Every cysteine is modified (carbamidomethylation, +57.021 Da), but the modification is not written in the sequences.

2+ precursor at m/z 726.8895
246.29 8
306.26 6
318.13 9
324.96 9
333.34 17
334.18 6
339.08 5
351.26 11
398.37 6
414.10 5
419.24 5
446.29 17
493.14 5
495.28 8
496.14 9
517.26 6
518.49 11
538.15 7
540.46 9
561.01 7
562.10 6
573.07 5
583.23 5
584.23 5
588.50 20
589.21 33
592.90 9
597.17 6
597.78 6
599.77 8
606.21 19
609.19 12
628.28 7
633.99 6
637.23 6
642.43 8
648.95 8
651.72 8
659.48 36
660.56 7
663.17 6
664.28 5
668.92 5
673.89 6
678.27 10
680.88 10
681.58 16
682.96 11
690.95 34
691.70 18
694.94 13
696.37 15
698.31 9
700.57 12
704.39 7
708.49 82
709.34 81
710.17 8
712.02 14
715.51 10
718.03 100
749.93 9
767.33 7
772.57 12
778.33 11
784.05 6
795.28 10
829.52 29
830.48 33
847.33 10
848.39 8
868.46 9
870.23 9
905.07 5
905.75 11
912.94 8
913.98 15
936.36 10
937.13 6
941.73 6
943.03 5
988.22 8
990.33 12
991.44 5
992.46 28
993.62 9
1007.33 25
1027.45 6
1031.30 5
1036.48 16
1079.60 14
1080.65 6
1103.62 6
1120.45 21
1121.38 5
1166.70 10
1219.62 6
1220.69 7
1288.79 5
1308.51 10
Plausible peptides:
- ANTSSYGLAAAIVSK [confident, 99%]
Modified residues: none; Chemical formula: C63H105N17O22; Calculated monoisotopic mass: 1451.7620 Da; Explained intensity: 36%; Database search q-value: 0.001; Observed mass: 1451.764 Da; Order not fixed by the main ion series: N2-T3, S14-K15
Fragment annotation:
  718.03 precursor-H2O^2+
  659.48 y7
  829.52 y9
  992.46 y10
  1007.33 b11
  1120.45 b12
  588.50 y6
  606.21 b6-H2O
  691.70 y14^2+
  333.34 y3
  446.29 y4
  1079.60 y11
  772.57 y8
  847.33 b9-H2O
  1166.70 y12
  936.36 b10
  540.46 y11^2+
  993.62 y10 isotope
  642.43 y7-NH3
  660.56 y7 isotope
  1219.62 b13
  1080.65 y11 isotope
  1103.62 b12-NH3
  663.17 b7-H2O
  517.26 y5
  1121.38 b12 isotope
  1288.79 b14-H2O

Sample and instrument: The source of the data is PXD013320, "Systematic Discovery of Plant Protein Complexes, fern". Organism of origin: Ceratopteris richardii. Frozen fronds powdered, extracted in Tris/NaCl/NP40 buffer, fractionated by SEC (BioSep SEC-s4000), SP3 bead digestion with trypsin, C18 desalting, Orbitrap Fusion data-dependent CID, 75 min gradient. Conditions of this sample: run type: fraction series; material: frond extract; extract: native extract, size exclusion chromatography. Protein digestion was performed with trypsin. Spectra from Orbitrap Fusion. Fragment masses are of low resolution, good to about 0.5 m/z.